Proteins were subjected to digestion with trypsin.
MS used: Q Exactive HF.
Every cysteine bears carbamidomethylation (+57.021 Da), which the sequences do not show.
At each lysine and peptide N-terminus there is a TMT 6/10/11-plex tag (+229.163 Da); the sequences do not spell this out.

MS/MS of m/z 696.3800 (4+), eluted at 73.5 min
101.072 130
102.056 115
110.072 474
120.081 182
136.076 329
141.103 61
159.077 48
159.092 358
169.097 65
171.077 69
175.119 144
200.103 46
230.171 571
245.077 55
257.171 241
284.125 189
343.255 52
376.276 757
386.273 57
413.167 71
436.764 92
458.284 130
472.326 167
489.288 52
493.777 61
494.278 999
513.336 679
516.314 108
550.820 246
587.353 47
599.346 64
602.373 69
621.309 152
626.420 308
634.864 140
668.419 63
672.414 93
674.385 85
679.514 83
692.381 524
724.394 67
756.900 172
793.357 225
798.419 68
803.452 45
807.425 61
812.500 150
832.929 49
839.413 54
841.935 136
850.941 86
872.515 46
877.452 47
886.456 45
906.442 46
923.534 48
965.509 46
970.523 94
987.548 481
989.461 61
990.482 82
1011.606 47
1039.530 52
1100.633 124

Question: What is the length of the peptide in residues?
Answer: Peptide length = 20 residues.

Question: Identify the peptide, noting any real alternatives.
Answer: RFPLEDIPADETSAAQWLHK - 0.99

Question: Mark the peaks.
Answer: 494.28 (b6^2) | 376.28 (y1) | 513.34 (y2) | 230.17 (tag ion) | 692.38 (b10^2) | 987.55 (b6) | 110.07 (immonium H) | 159.09 (immonium W) | 626.42 (y3) | 550.82 (b7^2) | 257.17 (y2^2) | 284.13 (internal-PAD) | 120.08 (immonium F) | 756.90 (b11^2) | 812.50 (y4) | 634.86 (b9^2) | 841.94 (y13^2) | 101.07 (immonium Q) | 1100.63 (b7) | 102.06 (immonium E) | 516.31 (b2-17) | 970.52 (b6-17) | 436.76 (b5^2) | 850.94 (b13^2) | 413.17 (internal-PADE) | 798.42 (b12-18^2) | 169.10 (internal-PA) | 599.35 (b8^2) | 807.43 (b12^2) | 141.10 (internal-PA-28) | 386.27 (b1) | 245.08 (internal-ED) | 832.93 (y13-18^2) | 159.08 (internal-SA) | 923.53 (y5-17) | 877.45 (b14-18^2) | 872.52 (b5) | 200.10 (internal-AQ) | 886.46 (b14^2)
Probable second peptide in the scan: FEDGDLTLYQSNAILR/3 at m/z 695.37, with 175.12 (y1) | 472.33 (y4) | 621.31 (b3) | 793.36 (b5) | 906.44 (b6)